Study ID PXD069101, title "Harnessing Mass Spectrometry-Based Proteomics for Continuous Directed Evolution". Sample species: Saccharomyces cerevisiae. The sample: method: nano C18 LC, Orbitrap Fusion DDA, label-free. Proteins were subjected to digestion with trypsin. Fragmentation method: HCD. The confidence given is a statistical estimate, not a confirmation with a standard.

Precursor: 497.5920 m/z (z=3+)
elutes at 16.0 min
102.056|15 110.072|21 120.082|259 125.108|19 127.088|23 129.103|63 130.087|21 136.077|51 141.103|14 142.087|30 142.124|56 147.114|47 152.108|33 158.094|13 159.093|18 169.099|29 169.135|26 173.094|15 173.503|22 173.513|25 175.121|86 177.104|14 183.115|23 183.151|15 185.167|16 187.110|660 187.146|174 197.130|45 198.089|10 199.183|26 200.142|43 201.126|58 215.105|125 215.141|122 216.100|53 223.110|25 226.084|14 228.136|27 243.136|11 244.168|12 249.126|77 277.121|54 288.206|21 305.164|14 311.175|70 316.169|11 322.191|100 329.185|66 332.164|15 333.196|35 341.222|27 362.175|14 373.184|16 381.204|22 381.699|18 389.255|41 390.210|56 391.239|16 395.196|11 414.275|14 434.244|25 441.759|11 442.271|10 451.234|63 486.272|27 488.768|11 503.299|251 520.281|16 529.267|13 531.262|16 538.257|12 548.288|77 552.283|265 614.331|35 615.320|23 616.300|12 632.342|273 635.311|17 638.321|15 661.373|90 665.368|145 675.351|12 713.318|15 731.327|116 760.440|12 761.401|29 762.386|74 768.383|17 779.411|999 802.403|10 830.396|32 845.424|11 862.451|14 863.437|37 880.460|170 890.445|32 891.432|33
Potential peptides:
- KVDEGSDVLNTWK - probable
Formula: C65H103N17O23; Calculated mass: 1489.7413 Da; Matched intensity: 10%; Bond coverage: 8 of 12; Measured neutral mass: 1489.754 Da
Peak labels: 102.056 Imm-E; 129.103 y1-H2O+; 130.087 y1-NH3+; 147.114 y1+; 159.093 Imm-W; 316.169 y2-NH3+; 333.196 y2+; 434.244 y3+; 529.267 b5+; 531.262 y4-NH3+; 548.288 y4+; 616.300 b6+; 661.373 y5+; 713.318 b7-H2O+; 731.327 b7+; 760.440 y6+; 802.403 a8+; 830.396 b8+